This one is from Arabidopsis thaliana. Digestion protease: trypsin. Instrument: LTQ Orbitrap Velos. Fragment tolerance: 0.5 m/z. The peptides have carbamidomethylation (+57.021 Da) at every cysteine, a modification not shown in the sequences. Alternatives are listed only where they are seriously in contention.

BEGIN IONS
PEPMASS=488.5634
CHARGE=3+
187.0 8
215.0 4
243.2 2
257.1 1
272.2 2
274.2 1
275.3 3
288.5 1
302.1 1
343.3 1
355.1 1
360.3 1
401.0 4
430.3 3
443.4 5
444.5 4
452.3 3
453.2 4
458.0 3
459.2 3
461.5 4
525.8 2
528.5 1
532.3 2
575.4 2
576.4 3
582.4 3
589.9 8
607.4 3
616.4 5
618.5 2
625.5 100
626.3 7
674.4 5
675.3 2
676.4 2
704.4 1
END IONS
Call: DVADRDSESGWVK
Confidence: 90%
PTMs: none
Elemental formula: C61H94N18O24
Precursor error: -0.3 ppm
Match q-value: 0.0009
Precursor neutral mass: 1462.668 Da
Annotation: {"576.4": "y5", "589.9": "y10^2", "625.5": "y11^2", "215.0": "b2", "401.0": "b4", "187.0": "a2"}